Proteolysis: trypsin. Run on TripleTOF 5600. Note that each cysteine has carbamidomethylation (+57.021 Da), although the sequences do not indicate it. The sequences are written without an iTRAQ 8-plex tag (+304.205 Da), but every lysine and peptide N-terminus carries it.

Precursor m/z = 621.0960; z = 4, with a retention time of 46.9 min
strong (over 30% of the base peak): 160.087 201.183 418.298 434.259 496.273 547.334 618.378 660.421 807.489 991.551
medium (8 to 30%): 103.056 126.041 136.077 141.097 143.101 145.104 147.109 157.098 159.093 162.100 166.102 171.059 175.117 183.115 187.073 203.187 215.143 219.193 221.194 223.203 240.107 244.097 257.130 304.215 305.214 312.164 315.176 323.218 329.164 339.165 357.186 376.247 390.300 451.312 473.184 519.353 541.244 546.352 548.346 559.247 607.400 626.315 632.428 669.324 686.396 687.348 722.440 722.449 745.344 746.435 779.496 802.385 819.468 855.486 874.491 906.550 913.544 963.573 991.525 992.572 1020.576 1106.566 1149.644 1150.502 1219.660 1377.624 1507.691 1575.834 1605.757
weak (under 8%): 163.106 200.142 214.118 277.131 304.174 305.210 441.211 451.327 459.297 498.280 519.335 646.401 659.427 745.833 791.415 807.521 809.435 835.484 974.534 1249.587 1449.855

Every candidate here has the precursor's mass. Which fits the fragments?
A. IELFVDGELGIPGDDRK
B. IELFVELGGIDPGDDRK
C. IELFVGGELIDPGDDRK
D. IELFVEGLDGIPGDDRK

Option C: IELFVGGELIDPGDDRK. Count the b and y ions that match: 11 for A, 13 for B, 15 for C and 11 for D.

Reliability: 99%
Fragment annotation:
214.118: internal VGG
304.215: y(2)++
305.214: cleaved tag
390.300: a(1)
418.298: b(1)
451.312: y(1)
496.273: y(6)++
519.353: a(2)
547.334: b(2)
632.428: a(3)
660.421: b(3)
722.449: y(3)
779.496: a(4)
807.489: b(4)
819.468: y(4)-H2O
906.550: b(5)
963.573: b(6)
974.534: y(6)-NH3
991.551: y(6)
1106.566: y(7)
1149.644: b(8)
1219.660: y(8)
1575.834: y(12)